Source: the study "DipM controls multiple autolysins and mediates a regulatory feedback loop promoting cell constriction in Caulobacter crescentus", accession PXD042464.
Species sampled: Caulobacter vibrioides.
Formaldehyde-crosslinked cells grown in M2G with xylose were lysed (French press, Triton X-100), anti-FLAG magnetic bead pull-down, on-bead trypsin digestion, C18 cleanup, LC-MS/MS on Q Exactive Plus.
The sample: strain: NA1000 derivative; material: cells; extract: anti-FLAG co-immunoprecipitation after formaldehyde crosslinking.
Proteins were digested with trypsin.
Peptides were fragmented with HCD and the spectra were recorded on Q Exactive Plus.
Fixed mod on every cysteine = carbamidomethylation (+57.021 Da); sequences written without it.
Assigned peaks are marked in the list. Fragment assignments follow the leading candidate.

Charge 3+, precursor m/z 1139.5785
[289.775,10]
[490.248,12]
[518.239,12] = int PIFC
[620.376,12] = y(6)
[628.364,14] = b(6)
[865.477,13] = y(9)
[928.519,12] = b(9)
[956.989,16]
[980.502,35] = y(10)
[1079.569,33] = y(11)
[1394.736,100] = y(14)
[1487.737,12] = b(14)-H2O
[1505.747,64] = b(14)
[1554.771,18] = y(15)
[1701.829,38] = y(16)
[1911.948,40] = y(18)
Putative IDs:
  KEGSLIQTAYEEGVPIFCPAFVDSSAGFGLVK (prob. 90%)
Elemental formula: C156H238N36O48S | Theoretical neutral mass: 3415.7010 Da | Mass error: +3.7 ppm | Explained intensity: 91% | Bond coverage: 10 of 31 | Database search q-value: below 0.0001 | Species: Caulobacter vibrioides | Residues whose order the peaks leave open: K1-I6, Q7-A9, Y10-V14, P15-I16, P19-F21, S24-A26, G27-K32